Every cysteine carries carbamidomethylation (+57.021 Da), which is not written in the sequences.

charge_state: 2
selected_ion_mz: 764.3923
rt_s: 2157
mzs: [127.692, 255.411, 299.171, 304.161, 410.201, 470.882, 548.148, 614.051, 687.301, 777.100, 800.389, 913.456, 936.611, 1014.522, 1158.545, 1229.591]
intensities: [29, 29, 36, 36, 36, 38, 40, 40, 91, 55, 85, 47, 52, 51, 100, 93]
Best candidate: QAVAGSTIIGPNDER
Confidence: fairly high, 90%
Alternatives: n/a
PTMs: none
Chemical formula: C63H106N20O24
Calculated monoisotopic mass: 1526.7689 Da
Precursor error: +0.8 ppm
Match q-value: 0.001
Source protein: Tr-type G domain-containing protein (GSPATT00013740001, A0D5J3)
Protein positions: 412-426
Species: Paramecium tetraurelia
Precursor neutral mass: 1526.770 Da
Fragment assignments: 299.171 -> b3 | 304.161 -> y2 | 410.201 -> b5-NH3 | 687.301 -> y6 | 800.389 -> y7 | 1014.522 -> y9

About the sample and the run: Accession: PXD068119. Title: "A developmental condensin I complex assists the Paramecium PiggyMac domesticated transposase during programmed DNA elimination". The sample was sourced from Paramecium tetraurelia. Proteolysis: trypsin. The peptides were measured on timsTOF Pro 2.